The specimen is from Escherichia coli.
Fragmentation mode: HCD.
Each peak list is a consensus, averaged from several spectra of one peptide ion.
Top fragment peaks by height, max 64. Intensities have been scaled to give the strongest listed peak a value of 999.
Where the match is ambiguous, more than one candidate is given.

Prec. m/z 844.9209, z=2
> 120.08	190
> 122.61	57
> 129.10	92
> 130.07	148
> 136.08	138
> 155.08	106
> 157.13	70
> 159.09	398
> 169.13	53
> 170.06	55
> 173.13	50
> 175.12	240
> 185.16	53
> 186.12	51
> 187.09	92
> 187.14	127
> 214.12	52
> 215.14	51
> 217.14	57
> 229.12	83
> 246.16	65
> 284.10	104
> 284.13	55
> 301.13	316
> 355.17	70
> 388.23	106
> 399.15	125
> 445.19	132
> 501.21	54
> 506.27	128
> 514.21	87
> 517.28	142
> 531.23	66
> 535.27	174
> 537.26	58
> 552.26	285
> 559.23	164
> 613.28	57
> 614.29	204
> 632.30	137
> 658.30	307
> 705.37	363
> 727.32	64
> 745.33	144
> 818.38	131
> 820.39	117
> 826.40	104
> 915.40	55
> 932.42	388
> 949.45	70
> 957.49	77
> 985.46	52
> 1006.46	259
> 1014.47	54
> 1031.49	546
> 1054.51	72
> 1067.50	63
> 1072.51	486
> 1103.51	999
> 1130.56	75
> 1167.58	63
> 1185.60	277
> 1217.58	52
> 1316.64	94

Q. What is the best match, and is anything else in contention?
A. LDLMLPGEDGLSIC(+57.02)R
How sure: 0.99

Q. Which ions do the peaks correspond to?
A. 175.12 (y1), 535.27 (y4), 705.37 (y6), 820.39 (y7), 949.45 (y8), 1006.46 (y9), 1103.51 (y10), 552.26 (y10^2), 229.12 (b2), 932.42 (y8-NH3), 284.13 (int PGE), 399.15 (int PGED)

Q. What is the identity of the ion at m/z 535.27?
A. m/z: 535.27 | Ion: y4 | Description: the last 4 residues (SICR), charge 1+